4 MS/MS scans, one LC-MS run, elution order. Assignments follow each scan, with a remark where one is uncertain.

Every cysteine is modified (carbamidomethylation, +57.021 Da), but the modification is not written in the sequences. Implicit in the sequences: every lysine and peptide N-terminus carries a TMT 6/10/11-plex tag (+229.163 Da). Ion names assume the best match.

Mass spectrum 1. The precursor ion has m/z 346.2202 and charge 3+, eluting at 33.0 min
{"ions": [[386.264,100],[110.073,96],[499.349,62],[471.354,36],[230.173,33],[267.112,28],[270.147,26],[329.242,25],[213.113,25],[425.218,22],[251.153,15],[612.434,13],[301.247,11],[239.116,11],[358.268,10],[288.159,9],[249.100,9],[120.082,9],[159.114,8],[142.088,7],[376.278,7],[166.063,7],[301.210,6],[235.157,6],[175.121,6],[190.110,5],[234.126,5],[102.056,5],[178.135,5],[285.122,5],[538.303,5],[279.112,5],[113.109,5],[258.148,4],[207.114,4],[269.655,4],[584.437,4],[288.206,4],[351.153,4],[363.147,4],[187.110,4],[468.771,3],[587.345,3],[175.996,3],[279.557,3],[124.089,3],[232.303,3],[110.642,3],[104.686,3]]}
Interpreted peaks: no ion series assigned
ID: none found
Neutral mass: 1035.639 Da

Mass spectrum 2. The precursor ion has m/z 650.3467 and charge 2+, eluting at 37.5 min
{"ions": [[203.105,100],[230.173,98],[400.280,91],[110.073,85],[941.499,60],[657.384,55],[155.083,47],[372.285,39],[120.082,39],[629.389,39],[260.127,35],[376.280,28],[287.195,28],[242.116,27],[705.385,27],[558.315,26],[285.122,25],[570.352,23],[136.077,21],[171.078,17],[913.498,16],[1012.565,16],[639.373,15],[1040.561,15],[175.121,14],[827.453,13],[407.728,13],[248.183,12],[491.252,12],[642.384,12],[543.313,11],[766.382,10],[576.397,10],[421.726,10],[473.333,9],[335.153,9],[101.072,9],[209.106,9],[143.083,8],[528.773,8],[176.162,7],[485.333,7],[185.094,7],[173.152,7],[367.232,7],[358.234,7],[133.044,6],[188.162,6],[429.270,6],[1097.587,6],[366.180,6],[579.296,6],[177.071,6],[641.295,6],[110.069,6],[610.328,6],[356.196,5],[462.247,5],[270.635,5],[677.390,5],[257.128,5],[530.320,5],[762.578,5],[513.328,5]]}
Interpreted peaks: no ion series assigned
ID: unassigned
Neutral mass: 1298.679 Da

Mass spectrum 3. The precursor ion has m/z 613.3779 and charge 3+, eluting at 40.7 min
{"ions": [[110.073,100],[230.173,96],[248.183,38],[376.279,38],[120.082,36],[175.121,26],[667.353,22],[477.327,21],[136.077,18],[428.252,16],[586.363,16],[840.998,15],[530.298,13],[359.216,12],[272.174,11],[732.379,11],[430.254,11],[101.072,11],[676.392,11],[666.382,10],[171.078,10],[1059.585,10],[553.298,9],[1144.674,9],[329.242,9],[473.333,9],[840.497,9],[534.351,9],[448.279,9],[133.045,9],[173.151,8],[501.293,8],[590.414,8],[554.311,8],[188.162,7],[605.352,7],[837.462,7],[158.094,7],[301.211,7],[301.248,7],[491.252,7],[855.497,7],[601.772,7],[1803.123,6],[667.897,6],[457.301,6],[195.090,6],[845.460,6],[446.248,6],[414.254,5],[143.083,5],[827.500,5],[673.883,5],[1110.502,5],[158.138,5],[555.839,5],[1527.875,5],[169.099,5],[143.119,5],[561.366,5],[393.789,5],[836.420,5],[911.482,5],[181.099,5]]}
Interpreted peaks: 101.07 is imm Q | 136.08 is imm Y | 230.17 is tag ion | 301.25 is a1 | 329.24 is b1 | 376.28 is y1 | 457.30 is b2 | 586.36 is b6(2+) | 667.90 is b7(2+) | 911.48 is y5
ID: VQKLEDYQK
Certainty: 80%
Neutral mass: 1837.112 Da
Probably mixed in: AFIDCCNHITK, 3+, precursor 612.99. Ions: 448.28 is b2 | 477.33 is y2 | 561.37 is b3 | 590.41 is y3 | 676.39 is b4 | 836.42 is b5 | 1110.50 is b7

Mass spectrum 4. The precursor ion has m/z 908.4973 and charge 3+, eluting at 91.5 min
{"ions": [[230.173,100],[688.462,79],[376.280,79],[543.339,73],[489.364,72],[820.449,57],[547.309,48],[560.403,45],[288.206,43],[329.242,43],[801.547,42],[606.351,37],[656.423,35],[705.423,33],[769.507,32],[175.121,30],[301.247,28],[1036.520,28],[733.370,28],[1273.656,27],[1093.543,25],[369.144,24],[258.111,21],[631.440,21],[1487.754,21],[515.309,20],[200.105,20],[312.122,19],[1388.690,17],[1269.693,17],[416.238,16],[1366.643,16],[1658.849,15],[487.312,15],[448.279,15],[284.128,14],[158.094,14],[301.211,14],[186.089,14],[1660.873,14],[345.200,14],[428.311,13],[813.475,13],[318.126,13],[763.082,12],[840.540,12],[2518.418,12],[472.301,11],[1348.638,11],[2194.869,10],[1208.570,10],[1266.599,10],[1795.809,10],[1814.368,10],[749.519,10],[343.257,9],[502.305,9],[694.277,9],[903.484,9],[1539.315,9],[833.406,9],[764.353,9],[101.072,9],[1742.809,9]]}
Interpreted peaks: no ion series assigned
ID: unidentified
Neutral mass: 2722.470 Da

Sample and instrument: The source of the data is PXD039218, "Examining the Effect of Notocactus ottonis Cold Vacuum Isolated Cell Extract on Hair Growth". Sample conditions: organism: Mus musculus; material: skin; treatment: vehicle (propylene glycol, ethanol, water); time: 1 week; fraction: 4. Digest: trypsin. Note that the data were acquired on Q Exactive with HCD fragmentation.